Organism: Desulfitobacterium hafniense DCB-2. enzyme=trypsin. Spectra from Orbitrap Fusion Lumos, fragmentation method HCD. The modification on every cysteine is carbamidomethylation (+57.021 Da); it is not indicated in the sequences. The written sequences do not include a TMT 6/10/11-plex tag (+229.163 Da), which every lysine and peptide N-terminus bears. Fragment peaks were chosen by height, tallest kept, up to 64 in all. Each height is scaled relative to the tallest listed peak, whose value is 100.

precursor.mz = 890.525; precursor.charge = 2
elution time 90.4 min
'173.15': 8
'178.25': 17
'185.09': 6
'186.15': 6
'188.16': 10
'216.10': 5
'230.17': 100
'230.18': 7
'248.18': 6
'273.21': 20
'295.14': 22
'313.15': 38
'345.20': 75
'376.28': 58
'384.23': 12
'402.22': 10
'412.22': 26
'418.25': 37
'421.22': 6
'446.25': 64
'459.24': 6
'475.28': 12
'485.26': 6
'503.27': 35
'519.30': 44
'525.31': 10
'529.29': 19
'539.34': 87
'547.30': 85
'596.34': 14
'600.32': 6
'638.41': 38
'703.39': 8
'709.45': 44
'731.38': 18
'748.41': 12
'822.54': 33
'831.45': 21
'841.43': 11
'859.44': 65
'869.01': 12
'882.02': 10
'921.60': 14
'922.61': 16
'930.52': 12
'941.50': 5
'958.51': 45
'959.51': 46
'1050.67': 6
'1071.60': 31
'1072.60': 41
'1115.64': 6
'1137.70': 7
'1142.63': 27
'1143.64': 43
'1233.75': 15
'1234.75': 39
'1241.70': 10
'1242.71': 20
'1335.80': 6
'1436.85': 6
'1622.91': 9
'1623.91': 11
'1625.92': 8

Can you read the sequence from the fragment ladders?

The precursor m/z of 890.525 at charge 2+ translates to a neutral mass of 1779.035 Da.

y ions read from the C-terminal end; the starting point is water plus a proton (19.018):
y1 376.28: +357.26 = K(+229.16)
y2 539.34: +163.06 = Y
y3 638.41: +99.07 = V
y4 709.45: +71.04 = A
y5 822.54: +113.09 = L/I
y6 921.60: +99.06 = V
y? 1233.75: +312.15 = residues not identified by this step
Delta mass, final y ion to intact peptide (MH+): 546.29 = a gap (could be M + W, after taking off the terminal +229.16, in either order)

b-ion series, N-terminus onward, starting at 1.007 (a proton):
b1 345.20: +344.19 = D with the terminal +229.16
b2 446.25: +101.05 = T
b3 547.30: +101.05 = T
b5 731.38: +184.08 = a gap (could be P + S, in either order)
b6 859.44: +128.06 = Q
b7 958.51: +99.07 = V
b8 1071.60: +113.09 = L/I
b9 1142.63: +71.03 = A
b10 1241.70: +99.07 = V
Whole peptide (MH+, less water) minus the last b ion: 520.33 = a gap (could be K(+229.16) + Y, in either order)

From these steps alone: DTT<184.08>QVLAVYK. Any L could be I.

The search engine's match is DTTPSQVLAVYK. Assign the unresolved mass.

PS weighs 184.085, for the gap of 184.08.
Total: 1779.018 Da calculated, 1779.035 Da from the precursor.

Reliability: high
Fragment matches:
376.28,y1
539.34,y2
638.41,y3
709.45,y4
822.54,y5
921.60,y6
1233.75,y9
345.20,b1
446.25,b2
547.30,b3
731.38,b5
859.44,b6
958.51,b7
1071.60,b8
1142.63,b9
1241.70,b10
529.29,b3-H2O
841.43,b6-H2O
418.25,a2
519.30,a3
703.39,a5
831.45,a6
930.52,a7
185.09,internal PS
216.10,internal SQ
295.14,internal PSQ-H2O
313.15,internal PSQ
412.22,internal PSQV
525.31,internal PSQVL
596.34,internal PSQVLA
230.17,tag ion
922.61,y6 isotope
959.51,b7 isotope
1072.60,b8 isotope